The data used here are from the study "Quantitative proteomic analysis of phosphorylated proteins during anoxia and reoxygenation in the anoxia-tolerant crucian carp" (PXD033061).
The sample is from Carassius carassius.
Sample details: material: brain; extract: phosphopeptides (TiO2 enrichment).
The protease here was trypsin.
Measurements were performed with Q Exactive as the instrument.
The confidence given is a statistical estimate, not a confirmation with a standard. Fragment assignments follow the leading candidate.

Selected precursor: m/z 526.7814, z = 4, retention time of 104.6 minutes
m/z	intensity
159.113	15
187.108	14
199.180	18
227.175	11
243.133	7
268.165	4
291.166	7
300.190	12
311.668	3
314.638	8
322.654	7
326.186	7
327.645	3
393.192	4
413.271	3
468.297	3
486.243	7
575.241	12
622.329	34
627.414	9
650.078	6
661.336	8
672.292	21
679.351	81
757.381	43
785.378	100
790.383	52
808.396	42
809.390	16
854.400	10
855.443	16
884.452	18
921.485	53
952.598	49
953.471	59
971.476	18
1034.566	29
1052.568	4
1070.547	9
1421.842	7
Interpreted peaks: y3 291.166; y6 622.329; y6++ 311.668; y7 679.351; y8 808.396; y9 921.485; y10 1034.566; b5 575.241; b6 672.292; b7 785.378; b7++ 393.192; b8 884.452; b9 971.476; b9++ 486.243; b10 1070.547; y2-NH3 187.108; y7-H2O 661.336; y8-H2O 790.383; b6-H2O++ 327.645; b9-H2O 953.471; a7 757.381; internal LL-CO 199.180; internal LL 227.175; internal LE 243.133; internal LVS 300.190
Plausible peptides:
* N(deam)SDRTPLVSVLLEGPPHSGK | 0.95
Formula: C91H150N26O31
Calculated mass: 2103.0960 Da
Mass error: +0.2 ppm
Explained intensity: 80%
Source protein: Vesicle-fusing ATPase (nsfa, A0A6P6JLX3)
Position in protein: 530-549
Observed mass: 2103.096 Da